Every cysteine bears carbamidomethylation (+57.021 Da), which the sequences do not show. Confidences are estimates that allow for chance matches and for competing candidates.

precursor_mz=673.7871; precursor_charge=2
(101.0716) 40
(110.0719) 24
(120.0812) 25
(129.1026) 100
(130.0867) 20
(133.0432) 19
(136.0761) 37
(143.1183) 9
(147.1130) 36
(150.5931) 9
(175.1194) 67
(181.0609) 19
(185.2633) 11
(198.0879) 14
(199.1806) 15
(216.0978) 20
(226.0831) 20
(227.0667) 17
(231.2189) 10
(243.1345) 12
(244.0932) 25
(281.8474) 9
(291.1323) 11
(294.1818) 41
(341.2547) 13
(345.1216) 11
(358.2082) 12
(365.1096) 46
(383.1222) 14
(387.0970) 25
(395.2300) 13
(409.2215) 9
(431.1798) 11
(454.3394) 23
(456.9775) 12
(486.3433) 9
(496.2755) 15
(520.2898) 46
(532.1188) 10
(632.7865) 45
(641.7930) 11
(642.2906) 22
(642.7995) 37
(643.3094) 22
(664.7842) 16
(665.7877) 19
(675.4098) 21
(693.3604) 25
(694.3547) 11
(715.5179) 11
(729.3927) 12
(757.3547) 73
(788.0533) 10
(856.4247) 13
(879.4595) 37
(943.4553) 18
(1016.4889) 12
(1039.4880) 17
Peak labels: 101.0716 a1, 120.0812 F immonium, 129.1026 y1-H2O, 130.0867 y1-NH3, 133.0432 C(cam) immonium, 147.1130 y1, 216.0978 a2, 226.0831 b2-H2O, 227.0667 b2-NH3, 244.0932 b2, 294.1818 y2, 387.0970 b3-NH3, 395.2300 y3, 496.2755 y4, 641.7930 p-CH4SO^2, 643.3094 y5, 664.7842 p-H2O^2, 693.3604 y6-CH4SO, 757.3547 y6, 856.4247 y7, 879.4595 y8-CH4SO, 943.4553 y8, 1039.4880 y9-CH4SO
Plausible peptides:
- QDCSVNM(+15.99)TTFK | 0.99
Modified residues: oxidation on M7
Molecular formula: C54H87N15O21S2
Precursor mass error: -3.4 ppm
Protein match: Intermembrane lipid transfer protein VPS13A (VPS13A, Q96RL7)
Location: 872-882
Taxon: Homo sapiens
Measured neutral mass: 1345.560 Da

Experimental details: Sample: Homo sapiens. Conditions of this sample: material: bladder tissue; method: LC-MS/MS, Q Exactive HF. Peptides were produced with trypsin as the protease. Precursor fragmentation: HCD.